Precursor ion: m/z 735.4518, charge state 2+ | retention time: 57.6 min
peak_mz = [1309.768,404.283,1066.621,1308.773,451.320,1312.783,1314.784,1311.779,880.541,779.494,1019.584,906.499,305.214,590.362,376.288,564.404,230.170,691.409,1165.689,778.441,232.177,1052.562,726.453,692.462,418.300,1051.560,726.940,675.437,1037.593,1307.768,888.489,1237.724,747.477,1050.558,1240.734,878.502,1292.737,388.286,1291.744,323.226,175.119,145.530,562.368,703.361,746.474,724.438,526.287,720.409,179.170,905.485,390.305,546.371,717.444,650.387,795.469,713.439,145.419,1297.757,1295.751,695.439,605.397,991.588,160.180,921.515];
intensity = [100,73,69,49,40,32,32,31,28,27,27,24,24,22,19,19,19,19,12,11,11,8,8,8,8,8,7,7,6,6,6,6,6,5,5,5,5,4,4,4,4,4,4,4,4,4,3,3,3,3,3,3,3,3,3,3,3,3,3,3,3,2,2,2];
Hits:
  [TMTpro]-VWTSQLK[TMTpro] (99%)
PTMs: a TMTpro tag on the N-terminus and a TMTpro tag on K7 | Calculated monoisotopic mass: 1468.8899 Da | Error: -0.6 ppm | Matched intensity: 51% | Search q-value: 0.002 | Measured neutral mass: 1468.889 Da | Order taken from the database: none
Interpreted peaks:
mz,ion
305.214,intact tag
376.288,a1+
404.283,b1+
451.320,y1+
562.368,a2+
564.404,y2+
590.362,b2+
675.437,y3-NH3+
691.409,b3+
692.462,y3+
726.453,prec-H2O++
726.940,prec-NH3++
778.441,b4+
779.494,y4+
878.502,a5+
880.541,y5+
888.489,b5-H2O+
906.499,b5+
991.588,a6+
1019.584,b6+
1066.621,y6+

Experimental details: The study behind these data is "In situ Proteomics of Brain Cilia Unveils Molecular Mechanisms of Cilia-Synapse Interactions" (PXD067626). Biological source: Mus musculus. Recorded for this sample: extract: streptavidin-enriched biotinylated proteins; fraction: fraction 11. Digestion enzyme: trypsin. Method used for fragmentation: HCD.